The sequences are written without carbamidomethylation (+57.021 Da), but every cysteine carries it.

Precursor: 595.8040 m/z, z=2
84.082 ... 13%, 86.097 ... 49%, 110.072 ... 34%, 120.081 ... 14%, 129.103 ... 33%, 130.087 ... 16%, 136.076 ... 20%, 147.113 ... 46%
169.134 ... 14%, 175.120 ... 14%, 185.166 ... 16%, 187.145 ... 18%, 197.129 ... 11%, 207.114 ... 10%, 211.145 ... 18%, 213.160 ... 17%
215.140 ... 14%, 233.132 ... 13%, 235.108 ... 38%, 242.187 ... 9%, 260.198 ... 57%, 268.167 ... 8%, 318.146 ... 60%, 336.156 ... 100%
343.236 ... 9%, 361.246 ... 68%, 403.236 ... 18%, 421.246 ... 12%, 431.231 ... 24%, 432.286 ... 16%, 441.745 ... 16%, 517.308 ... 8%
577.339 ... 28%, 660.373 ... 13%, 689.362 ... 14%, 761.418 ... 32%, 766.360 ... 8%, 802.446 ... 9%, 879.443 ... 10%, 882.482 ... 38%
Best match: GGDSLTSVEAVR
Confidence in the match: moderate, 80%
Close rivals: TTGEIGDALASR - very low, 10%
The evidence is split between these peptides.
Precursor neutral mass: 1189.593 Da
What each peak is (first sequence):
| m/z | ion |
|---|---|
| 86.097 | L/I immonium |
| 761.418 | y(7)+ |
| 175.120 | y(1)+ |
| 660.373 | y(6)+ |

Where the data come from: Sample source (organism): Streptomyces rimosus subsp. rimosus. Sample conditions: material: cells. The proteins had been digested by trypsin. Acquisition was done on Q Exactive HF. Fragment m/z values are singly charged equivalents where a charge could be assigned, and as recorded otherwise.